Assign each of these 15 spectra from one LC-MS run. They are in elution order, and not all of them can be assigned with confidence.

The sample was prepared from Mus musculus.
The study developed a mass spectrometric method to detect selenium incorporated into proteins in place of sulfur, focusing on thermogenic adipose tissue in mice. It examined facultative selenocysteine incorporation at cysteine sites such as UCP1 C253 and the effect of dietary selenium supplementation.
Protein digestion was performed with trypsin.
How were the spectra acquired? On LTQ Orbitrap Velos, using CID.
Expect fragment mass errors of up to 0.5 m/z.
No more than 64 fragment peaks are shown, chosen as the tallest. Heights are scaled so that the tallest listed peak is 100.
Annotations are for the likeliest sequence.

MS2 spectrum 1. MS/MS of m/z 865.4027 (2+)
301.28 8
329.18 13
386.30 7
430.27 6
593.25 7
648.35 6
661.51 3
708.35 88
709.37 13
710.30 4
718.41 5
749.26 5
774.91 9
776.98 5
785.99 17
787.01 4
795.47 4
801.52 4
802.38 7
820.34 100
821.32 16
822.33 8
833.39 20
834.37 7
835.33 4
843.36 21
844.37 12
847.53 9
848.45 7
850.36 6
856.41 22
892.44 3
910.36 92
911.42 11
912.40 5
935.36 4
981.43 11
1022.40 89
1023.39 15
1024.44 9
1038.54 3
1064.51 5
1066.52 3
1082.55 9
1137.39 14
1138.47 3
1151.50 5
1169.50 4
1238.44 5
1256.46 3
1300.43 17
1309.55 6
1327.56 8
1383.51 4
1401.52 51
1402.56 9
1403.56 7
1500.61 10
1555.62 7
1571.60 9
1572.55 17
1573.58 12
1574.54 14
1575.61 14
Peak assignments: 648.35: y(5); 749.26: y(6) +T; 820.34: y(7) +A; 935.36: y(8) +D; 1022.40: y(9) +S; 1137.39: y(10) +D; 1300.43: y(11) +Y; 1401.52: y(12) +T; 329.18: b(1) +[TMT6plex]-V; 430.27: b(2) +T; 593.25: b(3) +Y; 708.35: b(4) +D; 795.47: b(5) +S; 910.36: b(6) +D; 981.43: b(7) +A; 1082.55: b(8) +T; 1169.50: b(9) +S; 1256.46: b(10) +S; 1327.56: b(11) +A; 1555.62: b(12) +C[Nethylmaleimide]; 802.38: y(7)-H2O; 1383.51: y(12)-H2O; 892.44: b(6)-H2O; 1064.51: b(8)-H2O; 1151.50: b(9)-H2O; 1238.44: b(10)-H2O; 1309.55: b(11)-H2O; 301.28: a(1); 856.41: precursor-H2O++; 709.37: b(4) isotope; 821.32: y(7) isotope; 911.42: b(6) isotope; 1023.39: y(9) isotope; 1138.47: y(10) isotope; 1402.56: y(12) isotope
Rank 1: [TMT6plex]-VTYDSDATSSAC[Nethylmaleimide]R
Est. probability: 99%
PTMs: a TMT 6/10/11-plex tag on the N-terminus and N-ethylmaleimide on C12
Error: +4.7 ppm
Bonds covered: 12 of 12
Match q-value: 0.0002

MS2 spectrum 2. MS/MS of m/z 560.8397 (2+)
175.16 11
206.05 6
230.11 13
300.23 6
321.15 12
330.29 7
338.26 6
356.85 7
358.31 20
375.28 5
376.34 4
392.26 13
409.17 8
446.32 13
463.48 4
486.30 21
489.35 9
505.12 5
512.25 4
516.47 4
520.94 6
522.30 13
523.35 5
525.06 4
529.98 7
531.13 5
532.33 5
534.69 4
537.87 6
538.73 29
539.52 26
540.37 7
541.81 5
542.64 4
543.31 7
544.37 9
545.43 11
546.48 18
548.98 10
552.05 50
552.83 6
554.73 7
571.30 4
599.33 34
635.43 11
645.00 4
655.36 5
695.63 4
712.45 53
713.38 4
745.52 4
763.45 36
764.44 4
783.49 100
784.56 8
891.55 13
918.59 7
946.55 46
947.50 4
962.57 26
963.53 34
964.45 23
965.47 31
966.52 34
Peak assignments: 175.16: y(1) +R; 338.26: y(2) +Y; 409.17: y(3) +A; 522.30: y(4) +L; 635.43: y(5) +L; 763.45: y(6) +Q; 358.31: b(1) +[TMT6plex]-Q; 486.30: b(2) +Q; 599.33: b(3) +L; 712.45: b(4) +L; 783.49: b(5) +A; 946.55: b(6) +Y; 321.15: y(2)-NH3; 392.26: y(3)-NH3; 330.29: a(1); 571.30: a(3); 918.59: a(6); 552.05: precursor-H2O++; 523.35: y(4) isotope; 713.38: b(4) isotope; 764.44: y(6) isotope; 784.56: b(5) isotope; 947.50: b(6) isotope
Rank 1: [TMT6plex]-QQLLAYR
Est. probability: 99%
PTMs: a TMT 6/10/11-plex tag on the N-terminus
Error: +4.0 ppm
Bonds covered: 6 of 6
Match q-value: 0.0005

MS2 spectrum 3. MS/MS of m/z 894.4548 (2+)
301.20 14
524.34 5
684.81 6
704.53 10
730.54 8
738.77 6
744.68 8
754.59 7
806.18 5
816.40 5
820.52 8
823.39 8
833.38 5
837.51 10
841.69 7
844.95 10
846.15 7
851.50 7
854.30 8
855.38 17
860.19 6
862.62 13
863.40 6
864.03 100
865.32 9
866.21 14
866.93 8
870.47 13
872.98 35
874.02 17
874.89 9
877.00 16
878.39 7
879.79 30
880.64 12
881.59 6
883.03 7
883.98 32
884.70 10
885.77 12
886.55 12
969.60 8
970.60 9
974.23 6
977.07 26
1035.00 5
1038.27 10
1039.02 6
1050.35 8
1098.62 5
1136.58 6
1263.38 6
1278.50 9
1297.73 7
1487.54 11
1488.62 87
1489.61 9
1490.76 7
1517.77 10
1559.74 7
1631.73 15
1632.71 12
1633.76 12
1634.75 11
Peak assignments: 1487.54: y(13); 744.68: y(13)++; 301.20: b(1) +[TMT6plex]-A; 969.60: b(6); 823.39: b(5)-NH3; 885.77: precursor-H2O++
Rank 1: [TMT6plex]-APLC[Nethylmaleimide]TEQFGSGAPR
Est. probability: 60%

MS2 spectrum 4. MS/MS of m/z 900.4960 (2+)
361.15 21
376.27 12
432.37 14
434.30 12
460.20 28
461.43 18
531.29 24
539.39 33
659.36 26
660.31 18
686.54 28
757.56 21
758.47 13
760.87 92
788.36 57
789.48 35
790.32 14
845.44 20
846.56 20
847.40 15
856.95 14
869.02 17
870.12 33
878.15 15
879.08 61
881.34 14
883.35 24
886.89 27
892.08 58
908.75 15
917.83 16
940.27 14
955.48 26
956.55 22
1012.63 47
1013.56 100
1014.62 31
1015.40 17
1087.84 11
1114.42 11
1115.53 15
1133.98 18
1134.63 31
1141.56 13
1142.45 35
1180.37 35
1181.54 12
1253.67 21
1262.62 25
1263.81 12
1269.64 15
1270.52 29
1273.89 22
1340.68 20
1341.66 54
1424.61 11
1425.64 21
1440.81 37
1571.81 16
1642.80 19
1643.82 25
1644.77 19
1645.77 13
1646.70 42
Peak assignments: 376.27: y(1) +K[TMT6plex]; 539.39: y(2) +Y; 686.54: y(3) +F; 757.56: y(4) +A; 955.48: y(6) +PT; 1012.63: y(7) +G; 1141.56: y(8) +E; 1269.64: y(9) +Q; 1340.68: y(10) +A; 361.15: b(1) +[TMT6plex]-M; 460.20: b(2) +V; 531.29: b(3) +A; 659.36: b(4) +Q; 788.36: b(5) +E; 845.44: b(6) +G; 1114.42: b(9) +PTA; 1424.61: b(11) +FY; 432.37: a(2); 758.47: y(4) isotope; 789.48: b(5) isotope
Rank 1: [TMT6plex]-MVAQEGPTAFYK[TMT6plex]
Est. probability: 99%
PTMs: a TMT 6/10/11-plex tag on the N-terminus and a TMT 6/10/11-plex tag on K12
Error: +4.5 ppm
Bonds covered: 10 of 11
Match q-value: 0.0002

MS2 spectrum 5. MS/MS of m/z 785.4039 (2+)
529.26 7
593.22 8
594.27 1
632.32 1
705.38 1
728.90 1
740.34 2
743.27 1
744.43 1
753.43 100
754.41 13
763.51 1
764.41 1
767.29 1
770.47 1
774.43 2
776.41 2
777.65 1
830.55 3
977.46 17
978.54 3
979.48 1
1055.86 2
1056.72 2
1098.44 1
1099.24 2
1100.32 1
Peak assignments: 830.55: y(8); 977.46: y(9) +F; 593.22: b(3) +[TMT6plex]-TM[Oxidation]D; 776.41: precursor-H2O++; 594.27: b(3) isotope; 978.54: y(9) isotope
Rank 1: [TMT6plex]-TM[Oxidation]DFPTPAAAFR
Est. probability: 90%
PTMs: a TMT 6/10/11-plex tag on the N-terminus and oxidation on M2
Error: +4.6 ppm
Bonds covered: 2 of 11
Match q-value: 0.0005

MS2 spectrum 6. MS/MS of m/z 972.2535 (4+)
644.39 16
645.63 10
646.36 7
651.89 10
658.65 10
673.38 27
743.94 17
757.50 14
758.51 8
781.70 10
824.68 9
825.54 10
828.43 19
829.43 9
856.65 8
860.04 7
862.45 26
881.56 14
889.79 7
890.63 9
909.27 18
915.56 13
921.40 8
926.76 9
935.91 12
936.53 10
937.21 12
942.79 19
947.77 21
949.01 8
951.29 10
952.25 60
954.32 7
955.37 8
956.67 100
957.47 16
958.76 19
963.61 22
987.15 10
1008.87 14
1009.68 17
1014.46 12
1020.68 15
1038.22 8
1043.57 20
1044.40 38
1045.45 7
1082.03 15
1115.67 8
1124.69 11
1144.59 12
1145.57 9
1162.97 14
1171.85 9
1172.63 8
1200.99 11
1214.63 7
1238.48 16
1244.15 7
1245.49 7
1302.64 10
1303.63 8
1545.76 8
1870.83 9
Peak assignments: 644.39: y(5); 828.43: y(7) +AI; 956.67: y(8) +Q; 1043.57: y(9) +S; 1144.59: y(10) +T; 1302.64: y(12) +GT; 651.89: y(12)++; 935.91: y(18)++; 646.36: b(8)++; 824.68: b(11)++ +NEN; 958.76: b(13)++ +MH; 1171.85: b(17)++; 781.70: b(17)+++; 862.45: b(20)+++ +GGQ; 757.50: y(6) or b(3); 957.47: y(8) isotope; 1145.57: y(10) isotope; 1303.63: y(12) isotope
Rank 1: [TMT6plex]-K[TMT6plex]AVLASM[Oxidation]DNENMHTPDIGGQGTTSQAIQDIIR
Est. probability: 90%
Other candidates: [TMT6plex]-K[TMT6plex]AVLASMDNENM[Oxidation]HTPDIGGQGTTSQAIQDIIR (10%)
These differ only in where the modification sits.
PTMs: a TMT 6/10/11-plex tag on the N-terminus, a TMT 6/10/11-plex tag on K1 and oxidation on M7
Error: +2.1 ppm
Bonds covered: 11 of 31
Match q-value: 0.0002

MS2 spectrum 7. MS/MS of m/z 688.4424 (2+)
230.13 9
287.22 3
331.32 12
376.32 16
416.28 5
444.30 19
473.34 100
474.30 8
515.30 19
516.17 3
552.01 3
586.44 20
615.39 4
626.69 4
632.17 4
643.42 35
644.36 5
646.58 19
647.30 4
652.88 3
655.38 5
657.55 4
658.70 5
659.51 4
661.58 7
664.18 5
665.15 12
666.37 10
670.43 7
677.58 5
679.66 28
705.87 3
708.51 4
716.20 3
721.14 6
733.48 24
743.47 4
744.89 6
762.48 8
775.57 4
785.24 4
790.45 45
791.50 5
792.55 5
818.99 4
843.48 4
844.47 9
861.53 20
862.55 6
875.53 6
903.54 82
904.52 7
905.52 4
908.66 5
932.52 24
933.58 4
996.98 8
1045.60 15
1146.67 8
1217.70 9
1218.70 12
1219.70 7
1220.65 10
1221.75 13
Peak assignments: 376.32: y(1) +K[TMT6plex]; 473.34: y(2) +P; 586.44: y(3) +L; 733.48: y(4) +F; 861.53: y(5) +Q; 932.52: y(6) +A; 1045.60: y(7) +L; 331.32: b(1) +[TMT6plex]-T; 444.30: b(2) +L; 515.30: b(3) +A; 643.42: b(4) +Q; 790.45: b(5) +F; 903.54: b(6) +L; 843.48: y(5)-H2O; 844.47: y(5)-NH3; 416.28: a(2); 615.39: a(4); 762.48: a(5); 875.53: a(6); 679.66: precursor-H2O++; 474.30: y(2) isotope; 516.17: b(3) isotope; 644.36: b(4) isotope; 791.50: b(5) isotope; 862.55: y(5) isotope; 904.52: b(6) isotope; 933.58: y(6) isotope
Rank 1: [TMT6plex]-TLAQFLPK[TMT6plex]
Est. probability: 99%
PTMs: a TMT 6/10/11-plex tag on the N-terminus and a TMT 6/10/11-plex tag on K8
Error: +4.5 ppm
Bonds covered: 7 of 7
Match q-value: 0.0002

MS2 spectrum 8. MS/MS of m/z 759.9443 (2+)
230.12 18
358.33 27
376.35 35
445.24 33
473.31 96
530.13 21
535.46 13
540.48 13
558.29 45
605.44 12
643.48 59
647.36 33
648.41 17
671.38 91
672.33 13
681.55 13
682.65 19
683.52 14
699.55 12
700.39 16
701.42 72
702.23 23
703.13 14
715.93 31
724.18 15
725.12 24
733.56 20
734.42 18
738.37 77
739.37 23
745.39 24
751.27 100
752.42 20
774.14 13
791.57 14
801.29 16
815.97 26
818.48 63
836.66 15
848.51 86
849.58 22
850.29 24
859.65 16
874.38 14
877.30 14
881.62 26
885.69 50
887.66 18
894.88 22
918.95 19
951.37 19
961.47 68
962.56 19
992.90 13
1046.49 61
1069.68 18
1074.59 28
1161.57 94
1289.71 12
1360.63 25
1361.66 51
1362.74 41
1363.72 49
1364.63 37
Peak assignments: 376.35: y(1) +K[TMT6plex]; 473.31: y(2) +P; 701.42: y(3) +C[Nethylmaleimide]; 848.51: y(4) +F; 961.47: y(5) +L; 1074.59: y(6) +L; 1161.57: y(7) +S; 445.24: b(2) +[TMT6plex]-QS; 558.29: b(3) +L; 671.38: b(4) +L; 818.48: b(5) +F; 1046.49: b(6) +C[Nethylmaleimide]; 358.33: b(1) or y(1)-H2O; 751.27: precursor-H2O++; 672.33: b(4) isotope; 702.23: y(3) isotope; 849.58: y(4) isotope; 962.56: y(5) isotope
Rank 1: [TMT6plex]-QSLLFC[Nethylmaleimide]PK[TMT6plex]
Est. probability: 99%
PTMs: a TMT 6/10/11-plex tag on the N-terminus, N-ethylmaleimide on C6 and a TMT 6/10/11-plex tag on K8
Error: +3.9 ppm
Bonds covered: 7 of 7
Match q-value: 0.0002

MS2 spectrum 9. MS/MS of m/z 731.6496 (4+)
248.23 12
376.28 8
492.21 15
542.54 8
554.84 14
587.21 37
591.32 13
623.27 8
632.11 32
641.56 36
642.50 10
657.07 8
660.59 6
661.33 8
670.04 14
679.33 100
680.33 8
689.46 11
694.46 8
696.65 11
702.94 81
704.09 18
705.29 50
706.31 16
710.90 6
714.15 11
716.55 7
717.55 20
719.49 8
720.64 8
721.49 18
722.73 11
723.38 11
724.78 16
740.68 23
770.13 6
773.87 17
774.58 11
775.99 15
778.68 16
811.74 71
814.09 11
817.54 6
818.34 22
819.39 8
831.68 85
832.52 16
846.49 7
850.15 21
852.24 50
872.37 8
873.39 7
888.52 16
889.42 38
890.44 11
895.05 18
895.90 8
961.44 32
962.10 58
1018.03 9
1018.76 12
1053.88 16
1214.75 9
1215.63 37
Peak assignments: 492.21: y(4); 591.32: y(5) +V; 705.29: y(6) +N; 818.34: y(7) +L; 889.42: y(8) +A; 632.11: y(11)++ +PYI; 689.46: y(12)++ +D; 661.33: b(10)++; 717.55: b(11)++ +L; 773.87: b(12)++ +L; 831.68: b(13)++ +D; 554.84: b(13)+++; 961.44: b(15)++ +PY; 641.56: b(15)+++; 1018.03: b(16)++ +I; 679.33: b(16)+++; 1053.88: b(17)++ +A; 702.94: b(17)+++; 740.68: b(18)+++ +L; 778.68: b(19)+++ +N; 811.74: b(20)+++ +V; 872.37: y(8)-NH3; 587.21: b(14)+++ or b(9)++; 706.31: y(6) isotope; 819.39: y(7) isotope; 890.44: y(8) isotope
Rank 1: [TMT6plex]-HAVGPRPQTFLLDPYIALNVDDSR
Est. probability: 99%
PTMs: a TMT 6/10/11-plex tag on the N-terminus
Error: +4.7 ppm
Bonds covered: 10 of 23
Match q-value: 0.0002

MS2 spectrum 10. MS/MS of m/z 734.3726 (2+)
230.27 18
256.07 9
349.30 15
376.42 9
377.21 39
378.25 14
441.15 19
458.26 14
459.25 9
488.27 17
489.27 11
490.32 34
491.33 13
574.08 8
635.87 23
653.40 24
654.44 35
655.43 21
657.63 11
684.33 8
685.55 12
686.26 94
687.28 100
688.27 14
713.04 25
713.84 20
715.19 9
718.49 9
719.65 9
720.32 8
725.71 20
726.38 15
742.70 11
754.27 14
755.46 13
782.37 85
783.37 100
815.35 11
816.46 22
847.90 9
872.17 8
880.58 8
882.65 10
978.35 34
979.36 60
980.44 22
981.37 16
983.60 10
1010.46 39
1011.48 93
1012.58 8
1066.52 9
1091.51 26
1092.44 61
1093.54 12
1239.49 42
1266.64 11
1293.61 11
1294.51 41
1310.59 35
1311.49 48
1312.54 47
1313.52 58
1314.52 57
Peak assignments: 458.26: y(3) +PWR; 686.26: y(4) +C[Nethylmaleimide]; 815.35: y(5) +E; 978.35: y(6) +Y; 1091.51: y(7) +L; 377.21: b(1) +[TMT6plex]-F; 490.32: b(2) +L; 653.40: b(3) +Y; 782.37: b(4) +E; 1010.46: b(5) +C[Nethylmaleimide]; 1293.61: b(7) +PW; 441.15: y(3)-NH3; 349.30: a(1); 491.33: b(2) isotope
Rank 1: [TMT6plex]-FLYEC[Nethylmaleimide]PWR
Est. probability: 99%
PTMs: a TMT 6/10/11-plex tag on the N-terminus and N-ethylmaleimide on C5
Error: +5.9 ppm
Bonds covered: 6 of 7
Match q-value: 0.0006

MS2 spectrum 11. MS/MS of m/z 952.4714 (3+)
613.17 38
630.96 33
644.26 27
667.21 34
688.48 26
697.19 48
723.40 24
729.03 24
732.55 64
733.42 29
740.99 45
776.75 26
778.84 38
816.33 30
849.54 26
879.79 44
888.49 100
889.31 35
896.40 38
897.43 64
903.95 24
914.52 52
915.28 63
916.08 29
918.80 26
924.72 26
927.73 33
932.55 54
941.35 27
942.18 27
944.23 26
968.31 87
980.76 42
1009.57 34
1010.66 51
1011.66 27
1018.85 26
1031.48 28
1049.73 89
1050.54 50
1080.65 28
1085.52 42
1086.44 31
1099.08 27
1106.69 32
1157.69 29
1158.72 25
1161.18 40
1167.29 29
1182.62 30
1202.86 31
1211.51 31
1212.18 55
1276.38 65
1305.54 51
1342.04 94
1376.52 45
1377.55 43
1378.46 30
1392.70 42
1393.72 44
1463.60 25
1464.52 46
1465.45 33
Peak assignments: 667.21: y(5); 896.40: y(7) +TQ; 1009.57: y(8) +I; 1080.65: y(9) +A; 1392.70: y(12) +PNT; 697.19: y(12)++; 1085.52: b(8); 1376.52: b(10) +YQ; 1463.60: b(11) +S; 732.55: b(11)++; 888.49: b(14)++ +PNT; 980.76: b(16)++ +AI; 1031.48: b(17)++ +T; 1211.51: b(20)++ +QMT; 723.40: b(11)-H2O++; 1086.44: b(8) isotope; 1377.55: b(10) isotope; 1393.72: y(12) isotope
Rank 1: [TMT6plex]-GSQFTYGDYQSPNTAITQMTFLR
Est. probability: 90%
PTMs: a TMT 6/10/11-plex tag on the N-terminus
Error: +4.4 ppm
Bonds covered: 9 of 22
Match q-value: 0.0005

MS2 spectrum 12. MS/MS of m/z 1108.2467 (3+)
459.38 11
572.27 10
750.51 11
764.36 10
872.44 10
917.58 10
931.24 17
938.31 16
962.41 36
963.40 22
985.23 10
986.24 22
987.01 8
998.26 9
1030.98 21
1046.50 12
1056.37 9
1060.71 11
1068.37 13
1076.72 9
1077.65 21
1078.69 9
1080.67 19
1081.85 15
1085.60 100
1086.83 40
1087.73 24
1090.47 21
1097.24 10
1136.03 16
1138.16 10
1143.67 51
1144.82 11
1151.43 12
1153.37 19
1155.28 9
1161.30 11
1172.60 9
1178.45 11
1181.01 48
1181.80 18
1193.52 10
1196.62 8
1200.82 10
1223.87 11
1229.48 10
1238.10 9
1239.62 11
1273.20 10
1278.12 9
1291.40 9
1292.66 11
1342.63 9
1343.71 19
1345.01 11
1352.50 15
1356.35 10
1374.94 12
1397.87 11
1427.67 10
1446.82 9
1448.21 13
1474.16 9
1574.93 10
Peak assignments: 750.51: y(8); 962.41: y(10) +PD; 1077.65: y(11) +D; 1352.50: y(13) +FQ; 1090.47: y(20)++; 917.58: b(5); 459.38: b(5)++; 1143.67: b(7) +LI; 764.36: b(10)++ +PWT; 986.24: b(14)++; 1181.01: b(17)++ +FQD; 1229.48: b(18)++ +P; 1474.16: b(23)++; 1574.93: b(26)++ +SGG; 963.40: y(10) isotope; 1078.69: y(11) isotope; 1144.82: b(7) isotope
Rank 1: [TMT6plex]-K[TMT6plex]ASGDLIPWTVSEQFQDPDFGGLSGGR
Est. probability: 90%
PTMs: a TMT 6/10/11-plex tag on the N-terminus and a TMT 6/10/11-plex tag on K1
Error: +4.4 ppm
Bonds covered: 10 of 26
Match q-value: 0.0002

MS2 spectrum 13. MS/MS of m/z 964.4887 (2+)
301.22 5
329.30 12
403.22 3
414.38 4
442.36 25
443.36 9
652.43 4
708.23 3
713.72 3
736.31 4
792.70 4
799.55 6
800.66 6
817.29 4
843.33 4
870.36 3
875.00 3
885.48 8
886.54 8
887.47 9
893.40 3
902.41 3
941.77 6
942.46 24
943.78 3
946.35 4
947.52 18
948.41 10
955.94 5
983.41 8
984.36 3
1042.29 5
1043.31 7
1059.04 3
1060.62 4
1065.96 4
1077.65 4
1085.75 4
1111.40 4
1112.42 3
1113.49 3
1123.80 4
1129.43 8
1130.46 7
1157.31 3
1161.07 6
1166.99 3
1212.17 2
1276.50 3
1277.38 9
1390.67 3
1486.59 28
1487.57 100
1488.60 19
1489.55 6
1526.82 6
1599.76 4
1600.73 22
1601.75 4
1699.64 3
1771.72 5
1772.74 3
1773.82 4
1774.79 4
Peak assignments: 403.22: y(2) +C[Nethylmaleimide]R; 817.29: y(5) +C[Nethylmaleimide]GE; 1129.43: y(8) +SPQ; 1276.50: y(9) +F; 1486.59: y(11) +PL; 1599.76: y(12) +I; 329.30: b(1) +[TMT6plex]-V; 442.36: b(2) +I; 652.43: b(4) +PL; 799.55: b(5) +F; 886.54: b(6) +S; 983.41: b(7) +P; 1111.40: y(8)-H2O; 301.22: a(1); 414.38: a(2); 443.36: b(2) isotope; 984.36: b(7) isotope
Rank 1: [TMT6plex]-VIPLFSPQC[Nethylmaleimide]GEC[Nethylmaleimide]R
Est. probability: 99%
PTMs: a TMT 6/10/11-plex tag on the N-terminus, N-ethylmaleimide on C9 and N-ethylmaleimide on C12
Error: +4.9 ppm
Bonds covered: 8 of 12
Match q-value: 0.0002

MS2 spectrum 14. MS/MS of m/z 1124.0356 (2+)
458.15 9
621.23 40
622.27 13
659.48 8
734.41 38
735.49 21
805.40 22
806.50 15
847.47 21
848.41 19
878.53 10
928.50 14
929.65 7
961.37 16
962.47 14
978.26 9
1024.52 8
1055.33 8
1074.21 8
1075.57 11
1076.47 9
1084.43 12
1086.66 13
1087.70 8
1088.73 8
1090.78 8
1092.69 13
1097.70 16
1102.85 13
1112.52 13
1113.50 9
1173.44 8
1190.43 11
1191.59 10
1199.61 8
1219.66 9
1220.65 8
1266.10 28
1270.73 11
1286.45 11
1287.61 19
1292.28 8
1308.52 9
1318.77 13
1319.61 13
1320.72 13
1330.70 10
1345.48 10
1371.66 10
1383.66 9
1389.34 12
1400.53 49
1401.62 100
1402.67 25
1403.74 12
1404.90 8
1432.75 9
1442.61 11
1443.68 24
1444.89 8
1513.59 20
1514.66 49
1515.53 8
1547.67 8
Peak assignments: 805.40: y(6); 961.37: y(8) +GV; 1400.53: y(12); 1513.59: y(13) +L; 458.15: b(4); 621.23: b(5) +Y; 734.41: b(6) +I; 847.47: b(7) +L; 1173.44: b(10) +PND; 1442.61: b(13) +IGV; 1383.66: y(12)-NH3; 1286.45: b(11) or y(11)-NH3; 622.27: b(5) isotope; 735.49: b(6) isotope
Rank 1: [Acetyl]-ADTQYILPNDIGVSSLDC[Nethylmaleimide]R
Est. probability: 90%
PTMs: acetylation on the N-terminus and N-ethylmaleimide on C18
Error: +1.8 ppm
Bonds covered: 7 of 18
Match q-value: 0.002

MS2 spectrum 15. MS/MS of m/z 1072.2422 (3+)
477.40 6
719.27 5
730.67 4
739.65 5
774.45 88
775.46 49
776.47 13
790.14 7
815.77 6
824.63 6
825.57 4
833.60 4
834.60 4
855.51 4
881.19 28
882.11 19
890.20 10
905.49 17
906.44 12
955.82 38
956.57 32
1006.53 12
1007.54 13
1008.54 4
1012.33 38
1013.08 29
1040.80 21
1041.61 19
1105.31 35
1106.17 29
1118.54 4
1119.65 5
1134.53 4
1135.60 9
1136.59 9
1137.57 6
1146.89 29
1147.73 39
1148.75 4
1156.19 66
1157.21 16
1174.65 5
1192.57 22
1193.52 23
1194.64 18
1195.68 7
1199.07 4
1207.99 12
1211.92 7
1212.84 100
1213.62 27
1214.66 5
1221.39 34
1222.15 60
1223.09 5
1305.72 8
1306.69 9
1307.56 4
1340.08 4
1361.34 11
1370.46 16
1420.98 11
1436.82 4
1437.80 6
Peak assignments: 477.40: y(2) +TK[TMT6plex]; 774.45: y(5) +PSI; 905.49: y(6) +M; 1006.53: y(7) +T; 1135.60: y(8) +E; 1192.57: y(9) +G; 1305.72: y(10) +L; 1436.82: y(11) +M; 855.51: b(6); 739.65: b(11)++; 790.14: b(12)++ +T; 833.60: b(13)++ +S; 890.20: b(14)++ +L; 955.82: b(15)++ +M; 1012.33: b(16)++ +L; 1040.80: b(17)++ +G; 1105.31: b(18)++ +E; 1221.39: b(20)++ +TM; 1118.54: y(8)-NH3; 1174.65: y(9)-H2O; 881.19: b(14)-H2O++; 906.44: y(6) isotope
Rank 1: [TMT6plex]-GLQVVEHAC[Nethylmaleimide]SVTSLMLGETMPSITK[TMT6plex]
Est. probability: 99%
PTMs: a TMT 6/10/11-plex tag on the N-terminus, N-ethylmaleimide on C9 and a TMT 6/10/11-plex tag on K25
Error: +6.0 ppm
Bonds covered: 12 of 24
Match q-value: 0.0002